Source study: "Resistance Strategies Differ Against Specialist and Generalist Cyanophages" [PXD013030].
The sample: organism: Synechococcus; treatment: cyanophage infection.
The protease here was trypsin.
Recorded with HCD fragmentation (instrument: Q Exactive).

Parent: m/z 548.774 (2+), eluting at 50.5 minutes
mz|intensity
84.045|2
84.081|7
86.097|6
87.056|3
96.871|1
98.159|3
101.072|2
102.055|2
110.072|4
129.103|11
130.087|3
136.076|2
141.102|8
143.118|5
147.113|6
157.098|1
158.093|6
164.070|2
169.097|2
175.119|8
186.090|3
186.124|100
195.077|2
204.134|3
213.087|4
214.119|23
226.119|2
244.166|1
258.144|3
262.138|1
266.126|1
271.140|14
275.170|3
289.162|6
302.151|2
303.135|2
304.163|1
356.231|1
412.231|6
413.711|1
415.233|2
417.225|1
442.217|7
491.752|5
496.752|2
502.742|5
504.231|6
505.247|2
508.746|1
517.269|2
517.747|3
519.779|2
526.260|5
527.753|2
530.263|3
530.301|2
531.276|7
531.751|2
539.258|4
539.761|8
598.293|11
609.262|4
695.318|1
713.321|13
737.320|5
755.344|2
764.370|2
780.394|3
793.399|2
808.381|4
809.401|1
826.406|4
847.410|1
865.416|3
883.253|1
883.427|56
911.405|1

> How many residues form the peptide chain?
Residues: 10.

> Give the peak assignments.
147.113 y_1 +K
275.170 y_2 +Q
412.231 y_3 +H
598.293 y_5 +GE
713.321 y_6 +D
826.406 y_7 +L
413.711 y_7++
883.427 y_8 +G
442.217 y_8++
491.752 y_9++ +V
214.119 b_2 +[Carbamidomethyl]-GV
271.140 b_3 +G
129.103 y_1-H2O
130.087 y_1-NH3
258.144 y_2-NH3
695.318 y_6-H2O
865.416 y_8-H2O
87.056 a_1
186.124 a_2
157.098 internal VG
266.126 internal HQ
84.045 Imm-E-H2O
84.081 Imm-K-NH3
86.097 Imm-L/I
101.072 Imm-Q
102.055 Imm-E
110.072 Imm-H

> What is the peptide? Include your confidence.
* [Carbamidomethyl]-GVGLDGEHQK [0.85]

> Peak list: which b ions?
b2 and b3.

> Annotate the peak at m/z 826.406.
That's y_7 at m/z 826.406, in other words the last 7 residues (LDGEHQK), charge 1+.